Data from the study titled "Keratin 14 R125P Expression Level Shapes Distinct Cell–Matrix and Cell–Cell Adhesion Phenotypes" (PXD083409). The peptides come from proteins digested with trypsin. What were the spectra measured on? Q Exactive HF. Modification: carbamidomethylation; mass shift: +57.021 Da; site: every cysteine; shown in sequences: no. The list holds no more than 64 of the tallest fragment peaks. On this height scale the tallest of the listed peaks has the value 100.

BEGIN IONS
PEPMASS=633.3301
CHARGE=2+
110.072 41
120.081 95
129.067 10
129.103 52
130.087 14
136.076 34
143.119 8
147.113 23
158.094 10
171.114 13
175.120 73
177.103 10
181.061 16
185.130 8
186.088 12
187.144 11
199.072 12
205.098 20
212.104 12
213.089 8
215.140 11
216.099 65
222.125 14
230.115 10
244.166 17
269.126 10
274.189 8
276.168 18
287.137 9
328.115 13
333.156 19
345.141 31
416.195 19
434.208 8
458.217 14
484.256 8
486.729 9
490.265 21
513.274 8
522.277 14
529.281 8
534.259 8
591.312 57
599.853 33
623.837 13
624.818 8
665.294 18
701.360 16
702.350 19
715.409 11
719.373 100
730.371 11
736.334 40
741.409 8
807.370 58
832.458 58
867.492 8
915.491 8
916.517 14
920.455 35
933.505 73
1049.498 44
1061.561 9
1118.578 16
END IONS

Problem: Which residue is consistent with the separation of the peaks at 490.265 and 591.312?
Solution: They sit 101.047 apart, and that matches threonine (T) (residue mass 101.048).

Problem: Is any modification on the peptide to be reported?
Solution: No modification to report.

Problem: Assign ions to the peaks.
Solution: y1 (175.120); y4 (490.265); y5 (591.312); y6 (719.373); y7 (832.458); y8 (933.505); y9 (1061.561); y10 (1118.578); b2 (205.098); b3 (333.156); b4 (434.208); y1-NH3 (158.094); y6-H2O (701.360); y6-NH3 (702.350); y8-H2O (915.491); y9-H2O²⁺ (522.277); b4-H2O (416.195); b5-H2O (529.281); a2 (177.103); prec-NH3²⁺ (624.818); internal GQ (186.088); internal TI-CO (187.144); internal QT-H2O (212.104); internal TI (215.140); internal QT (230.115); internal GQT-H2O (269.126); internal GQT (287.137); imm F (120.081)

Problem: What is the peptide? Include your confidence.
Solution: FGQTIQTTVDR - very strong

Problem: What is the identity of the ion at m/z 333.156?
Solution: m/z 333.156 = b3; the first 3 residues (FGQ), charge 1+.

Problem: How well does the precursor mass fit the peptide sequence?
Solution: Theoretical m/z 633.3279; mass error +3.5 ppm.

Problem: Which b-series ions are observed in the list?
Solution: b2, b3 and b4.

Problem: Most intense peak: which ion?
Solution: The ion observed at m/z 719.373 is y6. It represents the last 6 residues (QTTVDR), charge 1+.